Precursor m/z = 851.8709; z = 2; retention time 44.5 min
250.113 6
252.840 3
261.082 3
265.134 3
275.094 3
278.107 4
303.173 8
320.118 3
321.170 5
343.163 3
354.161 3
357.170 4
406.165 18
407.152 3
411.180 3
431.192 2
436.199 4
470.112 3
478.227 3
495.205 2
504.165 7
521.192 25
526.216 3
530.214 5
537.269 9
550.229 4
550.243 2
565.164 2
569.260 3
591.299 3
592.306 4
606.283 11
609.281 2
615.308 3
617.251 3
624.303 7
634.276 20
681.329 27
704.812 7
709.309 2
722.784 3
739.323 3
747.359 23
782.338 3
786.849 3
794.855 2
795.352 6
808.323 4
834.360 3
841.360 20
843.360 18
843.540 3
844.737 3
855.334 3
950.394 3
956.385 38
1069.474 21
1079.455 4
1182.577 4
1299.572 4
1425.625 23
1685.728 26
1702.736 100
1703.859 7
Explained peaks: 1702.736 = prec, 956.385 = y9, 681.329 = y7, 521.192 = b4, 1425.625 = y13, 747.359 = b6, 1069.474 = y10, 634.276 = b5, 841.360 = y8, 406.165 = b3, 843.360 = prec-NH3^2, 606.283 = y6-H2O, 537.269 = y5, 303.173 = y3, 624.303 = y6, 504.165 = b4-NH3, 704.812 = y13-NH3^2, 250.113 = a2, 1182.577 = y11, 278.107 = b2, 1079.455 = b9, 407.152 = internal YQD, 261.082 = b2-NH3, 617.251 = b5-NH3, 794.855 = y14^2
Possible identities:
- NYQDLLDC[Carbamidomethyl]GSYAGAR	very strong
Molecular formula: C71H107N21O26S
Precursor error: -8.5 ppm
Share of listed intensity explained: 73%
Cleavages seen: 11 of 14
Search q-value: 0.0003
Specificity: one end was not made by the enzyme
Stretches of unproven order: Y11-A12, G13-R15

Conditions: The digest was prepared with trypsin.